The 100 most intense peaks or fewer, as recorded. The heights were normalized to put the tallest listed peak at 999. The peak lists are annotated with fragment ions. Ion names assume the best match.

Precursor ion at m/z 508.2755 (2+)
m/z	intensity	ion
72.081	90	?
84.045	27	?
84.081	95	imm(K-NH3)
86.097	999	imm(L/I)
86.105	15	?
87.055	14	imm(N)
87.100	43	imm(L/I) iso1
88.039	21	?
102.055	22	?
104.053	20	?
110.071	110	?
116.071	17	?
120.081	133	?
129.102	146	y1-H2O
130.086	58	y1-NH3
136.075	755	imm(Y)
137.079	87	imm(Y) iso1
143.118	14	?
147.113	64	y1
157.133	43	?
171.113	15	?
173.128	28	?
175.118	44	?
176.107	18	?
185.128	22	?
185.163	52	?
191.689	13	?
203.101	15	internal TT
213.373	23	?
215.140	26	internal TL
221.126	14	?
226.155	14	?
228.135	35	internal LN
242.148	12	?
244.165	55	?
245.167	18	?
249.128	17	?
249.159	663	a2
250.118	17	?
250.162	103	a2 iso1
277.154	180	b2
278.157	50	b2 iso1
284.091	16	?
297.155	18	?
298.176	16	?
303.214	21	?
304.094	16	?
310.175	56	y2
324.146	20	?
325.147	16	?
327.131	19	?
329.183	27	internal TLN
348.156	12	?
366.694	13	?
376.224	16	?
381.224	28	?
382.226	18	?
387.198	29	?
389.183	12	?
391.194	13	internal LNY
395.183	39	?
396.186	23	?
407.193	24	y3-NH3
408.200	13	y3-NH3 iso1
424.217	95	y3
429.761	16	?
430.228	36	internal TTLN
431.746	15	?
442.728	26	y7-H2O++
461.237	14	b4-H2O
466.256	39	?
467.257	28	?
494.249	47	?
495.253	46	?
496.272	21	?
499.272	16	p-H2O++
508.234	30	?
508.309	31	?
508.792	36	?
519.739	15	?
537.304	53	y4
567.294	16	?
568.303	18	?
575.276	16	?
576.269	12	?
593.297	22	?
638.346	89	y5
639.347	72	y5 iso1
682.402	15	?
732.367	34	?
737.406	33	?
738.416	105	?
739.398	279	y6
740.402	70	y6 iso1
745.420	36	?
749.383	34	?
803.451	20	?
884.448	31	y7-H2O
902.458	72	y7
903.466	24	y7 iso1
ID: IYTTLNYK (very strong)
PTMs: none
Calculated monoisotopic mass: 1014.5386 Da
Error: -2.1 ppm
Cleavages seen: 7 of 7
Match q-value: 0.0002
Neutral mass: 1014.536 Da

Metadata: The sample is from Maribacter sp. MAR_2009_72. Sample details: strain: MAR_2009_72 (DSM 29384); material: cells; medium: HaHa_100V with 0.3 g/L casamino acids; treatment: galactose; dose: 2 g/L; time: harvest at OD600 0.25. Proteolysis was carried out with trypsin. Instrument: Q Exactive HF, HCD.